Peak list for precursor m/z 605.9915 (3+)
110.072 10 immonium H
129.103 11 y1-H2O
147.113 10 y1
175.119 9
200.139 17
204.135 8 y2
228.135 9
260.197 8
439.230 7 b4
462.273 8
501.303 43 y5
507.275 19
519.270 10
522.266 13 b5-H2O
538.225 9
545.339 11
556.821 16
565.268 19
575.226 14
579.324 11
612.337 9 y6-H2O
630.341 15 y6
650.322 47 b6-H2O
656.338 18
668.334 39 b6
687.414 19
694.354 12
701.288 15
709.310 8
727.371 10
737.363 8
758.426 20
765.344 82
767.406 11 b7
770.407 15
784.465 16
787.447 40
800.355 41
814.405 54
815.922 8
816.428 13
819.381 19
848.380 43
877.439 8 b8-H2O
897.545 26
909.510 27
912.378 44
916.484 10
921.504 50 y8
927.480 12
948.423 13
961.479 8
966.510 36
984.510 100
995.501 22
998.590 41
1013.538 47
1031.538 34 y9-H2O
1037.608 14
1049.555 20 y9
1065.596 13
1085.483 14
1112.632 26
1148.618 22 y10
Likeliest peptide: HSTLTQVQYKEPSLGK
Confidence: very strong
Runners-up: -
Monoisotopic mass: 1814.9527 Da; Bonds covered: 8 of 15; From protein: Uncharacterized protein (PPAR00522_LOCUS17385, A0A7S0VIV4)

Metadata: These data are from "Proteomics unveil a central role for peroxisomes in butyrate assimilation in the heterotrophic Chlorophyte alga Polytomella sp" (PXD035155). Material from Polytomella sp. SAG 198.80 was analysed. Conditions of this sample: strain: SAG 198.80; material: cells; medium: HAP medium with acetate (1 gC/L); time: exponential growth phase. Protease: trypsin. The instrument was Q Exactive HF.